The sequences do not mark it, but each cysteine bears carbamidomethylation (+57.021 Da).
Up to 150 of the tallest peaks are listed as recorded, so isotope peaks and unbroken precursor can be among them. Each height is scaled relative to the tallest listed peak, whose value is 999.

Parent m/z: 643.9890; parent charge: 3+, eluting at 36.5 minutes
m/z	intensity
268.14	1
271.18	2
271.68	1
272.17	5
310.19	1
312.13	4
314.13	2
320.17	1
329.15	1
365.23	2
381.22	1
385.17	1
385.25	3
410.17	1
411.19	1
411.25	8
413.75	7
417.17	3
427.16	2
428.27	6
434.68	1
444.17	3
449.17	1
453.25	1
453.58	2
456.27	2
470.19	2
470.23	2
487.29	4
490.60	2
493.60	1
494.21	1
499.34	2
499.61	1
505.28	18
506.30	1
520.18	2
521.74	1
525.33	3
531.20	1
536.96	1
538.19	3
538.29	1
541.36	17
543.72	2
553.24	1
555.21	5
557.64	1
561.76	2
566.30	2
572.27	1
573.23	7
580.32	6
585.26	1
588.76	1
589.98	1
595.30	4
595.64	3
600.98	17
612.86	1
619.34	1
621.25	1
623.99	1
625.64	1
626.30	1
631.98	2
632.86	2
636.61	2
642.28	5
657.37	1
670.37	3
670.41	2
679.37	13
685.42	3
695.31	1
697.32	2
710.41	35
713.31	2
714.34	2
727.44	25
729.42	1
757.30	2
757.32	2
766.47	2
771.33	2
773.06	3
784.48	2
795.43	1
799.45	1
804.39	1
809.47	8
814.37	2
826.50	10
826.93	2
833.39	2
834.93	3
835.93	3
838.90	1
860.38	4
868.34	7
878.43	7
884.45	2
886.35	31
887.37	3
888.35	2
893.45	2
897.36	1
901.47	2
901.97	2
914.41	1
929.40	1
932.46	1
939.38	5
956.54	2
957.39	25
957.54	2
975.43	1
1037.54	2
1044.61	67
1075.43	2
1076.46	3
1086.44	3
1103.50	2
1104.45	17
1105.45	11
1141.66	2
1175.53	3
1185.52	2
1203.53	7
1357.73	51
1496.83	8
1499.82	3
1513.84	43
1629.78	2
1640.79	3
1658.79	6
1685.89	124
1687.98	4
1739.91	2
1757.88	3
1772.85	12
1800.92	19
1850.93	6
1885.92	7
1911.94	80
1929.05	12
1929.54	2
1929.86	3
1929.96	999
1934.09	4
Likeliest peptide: EDGDRPTDAFVWIRPR (prob. 99%)
Neutral mass: 1928.945 Da
Order not shown by the fragments: G3-D4, P6-T7
Interpreted peaks: 1929.96: precursor, 1685.89: y_14, 1044.61: y_8, 1357.73: y_11, 1513.84: y_12, 710.41: y_5-NH3, 886.35: b_8, 957.39: b_9, 727.44: y_5, 1800.92: y_15, 541.36: y_4, 1104.45: b_10, 600.98: y_15 3+, 679.37: y_11 2+, 1105.45: b_10 M+1, 826.50: y_6, 1496.83: y_12-NH3, 809.47: y_6-NH3, 411.25: y_3-NH3, 868.34: b_8-H2O, 1203.53: b_11, 573.23: b_5, 878.43: b_15 2+, 413.75: y_6 2+, 428.27: y_3, 1658.79: b_14, 580.32: y_9 2+, 272.17: y_2, 939.38: b_9-H2O, 555.21: b_5-H2O, 487.29: y_7 2+, 1076.46: a_10, 670.37: y_11-H2O 2+, 834.93: y_14-NH3 2+, 1086.44: b_10-H2O, 1640.79: b_14-H2O, 1175.53: a_11, 771.33: b_7, 1185.52: b_11-H2O, 956.54: y_7-NH3, 271.18: y_4 2+, 456.27: WIR internal, 470.23: DRPT internal, 957.54: y_7-NH3 M+1, 470.19: b_9-H2O 2+, 314.13: PTD internal, 543.72: b_10-H2O 2+, 695.31: b_12 2+, 434.68: b_8-H2O 2+, 385.17: PTDA internal, 329.15: GDR internal, 929.40: a_9, 271.68: y_4 2+ M+1

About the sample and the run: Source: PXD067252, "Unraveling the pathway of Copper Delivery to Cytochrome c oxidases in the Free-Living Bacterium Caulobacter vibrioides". The sample was obtained from Caulobacter vibrioides NA1000. Sample details: strain: NA1000; material: whole cells. Digest: trypsin. Instrument used: timsTOF Pro.